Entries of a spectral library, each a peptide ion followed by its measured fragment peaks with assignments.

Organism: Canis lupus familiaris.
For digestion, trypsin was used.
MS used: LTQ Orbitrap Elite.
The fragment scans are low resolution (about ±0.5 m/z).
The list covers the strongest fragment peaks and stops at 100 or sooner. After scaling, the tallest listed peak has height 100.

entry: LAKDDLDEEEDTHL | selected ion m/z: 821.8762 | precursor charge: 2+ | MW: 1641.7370
mz|intensity [%]|assignment
258.07|6.9|
307.12|7.4|
370.27|8.3|y3
390.20|19.6|
418.15|8.8|
419.21|6.9|
442.13|4.8|
450.20|4.4|
485.21|5.4|y4
493.32|11.2|
543.26|18.4|b5
560.31|8.6|
587.27|4.3|
590.65|4.9|
606.32|11.4|
607.29|4.7|
612.61|5.7|
614.32|6.2|y5
636.26|4.4|
653.22|11.0|
656.36|10.6|b6
664.29|6.6|
665.50|5.6|
676.34|5.2|
683.77|7.6|
688.42|4.6|
689.39|6.1|
692.56|70.6|
693.40|27.0|
694.40|4.6|
700.44|4.4|
712.02|5.6|
721.09|10.7|
729.89|40.3|y12^2+
739.11|11.1|
741.01|5.2|
742.36|7.4|
743.28|11.8|y6
747.32|10.1|
749.29|8.0|
750.41|9.3|
754.25|4.3|b7-NH3
756.50|27.9|b13^2+ or y13-H2O^2+
761.40|4.6|
765.42|30.5|y13^2+
769.18|13.2|
771.40|10.8|b7
772.48|6.3|b7 isotope
776.20|5.5|
778.15|4.4|
786.45|10.9|
790.81|7.1|
793.40|6.6|
795.12|6.2|
800.28|34.6|
801.07|7.2|
803.41|45.1|
804.44|39.8|
805.32|8.3|
812.43|17.0|
830.26|4.9|
838.37|5.7|
854.29|5.7|y7-H2O
872.48|17.6|
873.40|6.5|
894.56|7.5|
900.44|6.1|b8
917.08|5.1|
921.41|6.1|
944.44|5.1|
966.51|7.4|
967.41|4.4|
987.38|24.9|y8
988.20|4.8|y8 isotope
989.47|6.7|
1022.42|4.4|
1073.55|4.7|
1089.31|5.5|
1100.44|14.5|y9
1101.33|5.5|y9 isotope
1152.40|8.7|
1169.54|4.6|
1215.52|17.3|y10
1216.39|4.7|y10 isotope
1223.57|100.0|
1224.49|44.5|
1225.47|20.1|
1251.47|16.4|
1252.56|10.2|
1253.57|7.0|
1256.56|5.6|b11-NH3
1273.43|28.7|b11
1312.57|5.6|y11-H2O
1330.51|28.7|y11
1331.58|9.1|y11 isotope
1338.50|5.1|
1374.57|16.7|b12
1383.54|19.6|
1384.55|14.6|
1385.64|10.8|
How sure: 99%

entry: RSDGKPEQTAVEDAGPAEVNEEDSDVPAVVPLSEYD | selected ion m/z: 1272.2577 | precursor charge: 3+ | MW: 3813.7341
mz|intensity [%]|assignment
427.36|1.4|
544.31|1.1|
562.26|1.7|
641.47|1.4|
707.06|1.4|
723.30|33.2|y6
724.36|13.2|y6 isotope
725.36|3.2|
742.99|5.2|b14^2+
770.57|1.2|
794.48|1.7|
822.34|9.6|y7
823.38|6.1|y7 isotope
824.41|1.6|
841.40|1.6|
855.55|4.0|b17^2+
898.36|1.6|
936.60|1.5|
966.62|1.4|
970.16|4.2|
993.87|1.6|
1027.81|1.4|
1032.23|2.7|
1050.95|1.6|
1058.29|1.9|
1064.39|1.2|
1071.70|1.8|
1077.59|1.3|
1089.53|22.6|y10
1090.55|11.3|y10 isotope
1091.56|3.2|
1093.60|2.0|
1157.08|2.5|
1169.76|1.5|
1186.39|2.7|
1188.20|1.4|
1189.82|1.5|
1190.66|2.9|
1213.28|8.6|b23^2+
1214.29|6.2|
1220.29|1.9|
1222.75|2.8|
1228.64|1.3|
1234.56|1.3|
1248.73|1.1|
1256.57|1.6|
1298.78|1.6|
1314.12|5.9|b25^2+
1314.93|6.2|
1315.60|4.5|
1318.20|1.2|
1346.75|2.6|
1347.90|1.5|
1350.13|2.3|
1355.03|5.3|
1356.11|4.4|
1363.86|43.9|b26^2+
1364.82|30.0|
1365.61|3.6|
1390.83|1.7|
1398.06|1.4|
1402.69|1.7|
1404.10|1.6|
1413.77|2.9|b13
1424.74|3.3|
1438.92|1.7|
1447.69|2.1|b28^2+
1448.63|3.9|
1449.26|1.3|
1469.81|1.2|
1472.23|1.2|
1480.16|1.1|
1481.00|1.2|
1489.09|3.9|
1497.56|33.0|b29^2+
1498.44|24.1|
1499.22|2.2|
1538.17|5.4|
1538.97|6.7|
1541.99|2.4|
1547.04|100.0|b30^2+
1547.91|90.4|
1548.80|10.1|
1549.42|1.8|
1596.55|1.4|
1652.15|5.5|
1653.04|1.7|
1653.83|1.7|
1679.83|1.1|
1686.85|1.5|
1696.63|2.5|
1703.25|1.2|
1729.83|3.3|
1730.83|2.4|
1759.86|1.5|
1760.85|2.1|
1761.69|2.4|
1877.73|1.6|
1879.83|1.5|
1924.22|1.9|
How sure: 99%